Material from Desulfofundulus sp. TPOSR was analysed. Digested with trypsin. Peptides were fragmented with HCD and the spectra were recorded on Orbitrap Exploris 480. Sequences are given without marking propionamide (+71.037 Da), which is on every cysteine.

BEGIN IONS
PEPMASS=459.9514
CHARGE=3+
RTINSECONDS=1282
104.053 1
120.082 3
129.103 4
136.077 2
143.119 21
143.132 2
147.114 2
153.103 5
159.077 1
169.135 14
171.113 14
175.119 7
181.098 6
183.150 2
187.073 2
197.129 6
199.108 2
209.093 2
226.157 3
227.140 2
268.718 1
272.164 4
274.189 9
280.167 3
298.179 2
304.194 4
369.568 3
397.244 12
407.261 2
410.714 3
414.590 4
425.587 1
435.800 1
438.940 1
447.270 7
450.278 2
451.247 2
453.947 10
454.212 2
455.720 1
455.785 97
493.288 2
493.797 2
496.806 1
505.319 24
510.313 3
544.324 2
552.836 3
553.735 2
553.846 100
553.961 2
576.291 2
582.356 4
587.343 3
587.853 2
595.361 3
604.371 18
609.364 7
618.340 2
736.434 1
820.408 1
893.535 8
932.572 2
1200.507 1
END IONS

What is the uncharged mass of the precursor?
From (m/z − 1.00728) × 3 we get 1376.832 Da.

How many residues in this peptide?
The peptide has 13 residues.

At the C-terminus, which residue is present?
Arginine [R].

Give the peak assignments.
175.119 = y1 +R | 544.324 = y5 | 407.261 = y7(2+) +IR | 455.785 = y8(2+) +P | 505.319 = y9(2+) +V | 553.846 = y10(2+) +P | 369.568 = y10(3+) | 604.371 = y11(2+) +T | 171.113 = b2 +GL | 272.164 = b3 +T | 893.535 = y8-NH3 | 447.270 = y8-NH3(2+) | 496.806 = y9-NH3(2+) | 595.361 = y11-H2O(2+) | 153.103 = b2-H2O | 450.278 = b5-H2O | 143.119 = a2 | 453.947 = precursor-H2O(3+) | 169.135 = internal PV-CO | 181.098 = internal TP-H2O | 197.129 = internal PV | 199.108 = internal TP | 280.167 = internal TPV-H2O | 298.179 = internal TPV

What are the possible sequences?
GLTPVPIRGQIAR
Chance of being right: 99%